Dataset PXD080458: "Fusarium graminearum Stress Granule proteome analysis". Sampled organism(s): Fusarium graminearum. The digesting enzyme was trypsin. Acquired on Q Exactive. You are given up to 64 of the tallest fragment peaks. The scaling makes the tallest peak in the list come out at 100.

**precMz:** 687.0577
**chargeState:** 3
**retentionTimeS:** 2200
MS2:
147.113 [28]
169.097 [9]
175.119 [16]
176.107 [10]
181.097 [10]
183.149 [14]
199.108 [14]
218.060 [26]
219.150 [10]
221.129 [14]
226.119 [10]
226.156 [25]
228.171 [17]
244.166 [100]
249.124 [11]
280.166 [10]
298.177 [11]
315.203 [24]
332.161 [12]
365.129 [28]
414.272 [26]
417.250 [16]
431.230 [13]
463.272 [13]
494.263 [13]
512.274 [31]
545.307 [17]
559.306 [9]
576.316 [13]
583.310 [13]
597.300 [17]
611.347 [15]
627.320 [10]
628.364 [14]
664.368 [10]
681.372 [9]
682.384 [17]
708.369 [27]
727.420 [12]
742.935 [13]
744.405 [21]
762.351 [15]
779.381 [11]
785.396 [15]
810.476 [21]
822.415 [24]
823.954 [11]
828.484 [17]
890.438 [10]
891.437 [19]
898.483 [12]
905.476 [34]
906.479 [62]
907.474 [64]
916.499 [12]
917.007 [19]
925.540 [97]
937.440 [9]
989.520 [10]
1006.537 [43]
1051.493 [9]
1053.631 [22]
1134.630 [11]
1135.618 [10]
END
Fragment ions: {"y(1) +K": 147.113, "y(2) +P": 244.166, "y(3) +A": 315.203, "y(4) +V": 414.272, "y(6) +VD": 628.364, "y(8) +TV": 828.484, "y(9) +P": 925.540, "y(9)++": 463.272, "y(10) +K": 1053.631, "y(17)++": 916.499, "b(2) +KV": 228.171, "b(5) +FNS": 576.316, "b(7) +PA": 744.405, "b(8) +Y": 907.474, "b(9) +V": 1006.537, "b(10) +K": 1134.630, "y(2)-H2O": 226.156, "y(3)-NH3": 298.177, "y(5)-NH3": 512.274, "y(6)-NH3": 611.347, "y(8)-H2O": 810.476, "b(8)-NH3": 890.438, "b(9)-NH3": 989.520, "b(10)-NH3++": 559.306, "internal-PA": 169.097, "internal-PT-H2O": 181.097, "internal-PT": 199.108, "internal-PAY": 332.161, "internal-PAYV": 431.230, "y(17)++ isotope": 917.007}
Candidate: KVFNSPAYVKPTVVDVAPK
Est. probability: 0.99
Modified residues: none
Molecular formula: C97H155N23O26
Calculated mass: 2058.1514 Da
Backbone bonds with an ion: 12 of 18
Protein's organism: Gibberella zeae
Neutral mass: 2058.151 Da